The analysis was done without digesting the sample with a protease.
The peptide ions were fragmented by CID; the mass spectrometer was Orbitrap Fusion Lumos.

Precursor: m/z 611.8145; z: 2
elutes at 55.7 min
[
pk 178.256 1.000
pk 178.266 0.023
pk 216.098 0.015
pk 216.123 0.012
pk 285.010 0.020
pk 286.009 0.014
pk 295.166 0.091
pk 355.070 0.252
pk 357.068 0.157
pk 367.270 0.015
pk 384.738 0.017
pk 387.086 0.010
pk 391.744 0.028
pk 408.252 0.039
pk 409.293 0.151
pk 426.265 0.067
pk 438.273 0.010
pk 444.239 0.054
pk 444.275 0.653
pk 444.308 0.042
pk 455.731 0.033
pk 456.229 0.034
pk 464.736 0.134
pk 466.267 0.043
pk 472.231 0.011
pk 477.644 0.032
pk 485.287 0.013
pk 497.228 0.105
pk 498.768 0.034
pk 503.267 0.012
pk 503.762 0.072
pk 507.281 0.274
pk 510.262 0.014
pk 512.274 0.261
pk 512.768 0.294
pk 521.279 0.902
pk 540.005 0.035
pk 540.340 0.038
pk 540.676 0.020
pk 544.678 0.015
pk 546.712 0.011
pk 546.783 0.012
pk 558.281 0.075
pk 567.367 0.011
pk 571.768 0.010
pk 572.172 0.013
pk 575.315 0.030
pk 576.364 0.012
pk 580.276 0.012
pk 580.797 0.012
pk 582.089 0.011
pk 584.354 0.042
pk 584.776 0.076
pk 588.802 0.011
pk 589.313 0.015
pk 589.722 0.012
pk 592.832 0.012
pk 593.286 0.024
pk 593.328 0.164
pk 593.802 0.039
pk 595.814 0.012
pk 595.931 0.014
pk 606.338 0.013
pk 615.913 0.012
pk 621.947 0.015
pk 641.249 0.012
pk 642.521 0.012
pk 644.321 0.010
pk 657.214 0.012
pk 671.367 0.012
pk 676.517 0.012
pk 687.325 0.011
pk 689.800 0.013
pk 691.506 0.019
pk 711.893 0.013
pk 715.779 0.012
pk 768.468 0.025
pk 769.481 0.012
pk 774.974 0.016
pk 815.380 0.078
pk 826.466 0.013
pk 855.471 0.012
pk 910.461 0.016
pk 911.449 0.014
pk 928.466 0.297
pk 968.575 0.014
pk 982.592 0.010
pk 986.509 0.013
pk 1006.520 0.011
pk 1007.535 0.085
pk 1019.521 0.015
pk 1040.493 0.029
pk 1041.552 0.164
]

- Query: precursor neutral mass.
  1221.614 Da, from (m/z − 1.00728) × 2.

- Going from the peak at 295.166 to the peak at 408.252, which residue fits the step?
  The residue matching the gap of 113.086 is leucine or isoleucine (L/I), residue mass 113.084.

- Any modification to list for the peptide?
  No, none to report.

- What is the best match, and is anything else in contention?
  SQWREQLLY (confidence 99%)

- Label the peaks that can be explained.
  216.098 is b2, 295.166 is y2, 408.252 is y3, 455.731 is b7-18^2+, 456.229 is b7-17^2+, 464.736 is b7^2+, 472.231 is int(WRE), 512.274 is b8-18^2+, 512.768 is b8-17^2+, 521.279 is b8^2+, 558.281 is b4, 687.325 is b5, 815.380 is b6, 910.461 is b7-18, 911.449 is b7-17, 928.466 is b7, 1007.535 is y7, 1041.552 is b8

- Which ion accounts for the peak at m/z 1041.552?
  m/z 1041.552 is b8: the first 8 residues (SQWREQLL), charge 1+.